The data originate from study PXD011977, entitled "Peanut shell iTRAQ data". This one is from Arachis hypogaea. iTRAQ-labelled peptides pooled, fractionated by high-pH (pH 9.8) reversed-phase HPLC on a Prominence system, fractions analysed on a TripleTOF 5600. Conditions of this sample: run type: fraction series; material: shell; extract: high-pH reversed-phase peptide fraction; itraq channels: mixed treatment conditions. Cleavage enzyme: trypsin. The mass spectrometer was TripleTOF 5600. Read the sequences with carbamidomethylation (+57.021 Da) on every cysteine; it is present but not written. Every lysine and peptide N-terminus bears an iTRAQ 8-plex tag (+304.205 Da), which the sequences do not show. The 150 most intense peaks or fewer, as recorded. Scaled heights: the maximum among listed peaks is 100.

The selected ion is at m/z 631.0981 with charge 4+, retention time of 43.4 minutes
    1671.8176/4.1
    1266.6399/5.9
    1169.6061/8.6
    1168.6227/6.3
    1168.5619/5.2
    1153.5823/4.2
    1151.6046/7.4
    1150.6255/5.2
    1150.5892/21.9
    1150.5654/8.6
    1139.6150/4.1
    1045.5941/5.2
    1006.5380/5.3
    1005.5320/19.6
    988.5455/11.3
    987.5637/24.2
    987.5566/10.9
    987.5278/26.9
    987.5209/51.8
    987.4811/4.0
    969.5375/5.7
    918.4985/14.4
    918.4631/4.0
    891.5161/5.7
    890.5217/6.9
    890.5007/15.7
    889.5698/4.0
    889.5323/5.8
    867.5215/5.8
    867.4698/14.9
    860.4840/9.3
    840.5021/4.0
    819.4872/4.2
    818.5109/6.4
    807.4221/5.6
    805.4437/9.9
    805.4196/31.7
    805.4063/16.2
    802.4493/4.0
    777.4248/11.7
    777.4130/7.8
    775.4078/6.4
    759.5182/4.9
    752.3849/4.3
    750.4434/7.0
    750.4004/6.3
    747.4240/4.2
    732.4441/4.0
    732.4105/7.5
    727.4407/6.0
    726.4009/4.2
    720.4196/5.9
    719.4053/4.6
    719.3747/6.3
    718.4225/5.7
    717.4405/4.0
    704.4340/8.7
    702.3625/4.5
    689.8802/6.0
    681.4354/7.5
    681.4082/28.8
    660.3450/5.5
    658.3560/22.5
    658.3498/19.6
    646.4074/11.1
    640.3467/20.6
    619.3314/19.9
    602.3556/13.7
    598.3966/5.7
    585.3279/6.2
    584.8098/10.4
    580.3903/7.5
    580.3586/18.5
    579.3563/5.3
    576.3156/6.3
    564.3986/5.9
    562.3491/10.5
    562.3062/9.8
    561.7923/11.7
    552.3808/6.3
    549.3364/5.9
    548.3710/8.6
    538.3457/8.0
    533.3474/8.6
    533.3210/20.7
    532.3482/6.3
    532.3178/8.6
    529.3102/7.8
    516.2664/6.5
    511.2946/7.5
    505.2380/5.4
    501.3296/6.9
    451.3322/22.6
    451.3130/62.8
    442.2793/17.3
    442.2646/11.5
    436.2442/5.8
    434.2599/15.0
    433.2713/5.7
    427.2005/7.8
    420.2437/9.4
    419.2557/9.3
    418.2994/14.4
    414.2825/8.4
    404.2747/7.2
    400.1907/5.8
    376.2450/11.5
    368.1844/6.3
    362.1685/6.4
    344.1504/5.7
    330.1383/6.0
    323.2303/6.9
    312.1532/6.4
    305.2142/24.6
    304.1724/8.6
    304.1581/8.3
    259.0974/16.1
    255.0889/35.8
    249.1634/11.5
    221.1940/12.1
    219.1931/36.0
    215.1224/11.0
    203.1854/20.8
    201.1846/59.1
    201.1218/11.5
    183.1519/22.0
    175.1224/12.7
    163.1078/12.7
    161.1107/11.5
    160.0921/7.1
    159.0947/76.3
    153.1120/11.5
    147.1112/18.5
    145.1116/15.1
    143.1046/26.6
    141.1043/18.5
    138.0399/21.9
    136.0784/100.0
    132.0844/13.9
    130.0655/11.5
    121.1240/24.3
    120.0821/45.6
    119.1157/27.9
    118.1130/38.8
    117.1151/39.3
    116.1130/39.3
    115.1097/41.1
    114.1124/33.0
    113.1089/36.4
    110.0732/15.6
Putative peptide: HSEFISYPIYLWTEK
ID confidence: firm, 99%
PTMs: only the fixed ones | Elemental formula: C107[13C]14H177N25[15N]2O31 | Theoretical neutral mass: 2520.3514 Da | Backbone bonds with an ion: 11 of 14 | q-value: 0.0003
Fragment annotation:
imm. H	110.07
reporter ion	113.11
reporter ion	114.11
reporter ion	115.11
reporter ion	116.11
reporter ion	117.12
reporter ion	118.11
reporter ion	119.12
imm. Y	136.08
imm. W	159.09
intact tag	305.21
a1	414.28
b1	442.26
y1	451.31
b2-H2O	511.29
b2	529.31
y2-H2O	562.35
IYLW internal	576.32
y2	580.36
b7^2	584.81
b3-H2O	640.35
b3	658.35
y3	681.41
b9^2	689.88
y9-NH3^2	750.40
a4	777.42
y10^2	802.45
b4	805.42
a5	890.50
b5	918.50
b6-H2O	987.52
b6	1005.53
b6 isotope	1006.54
b7-H2O	1150.59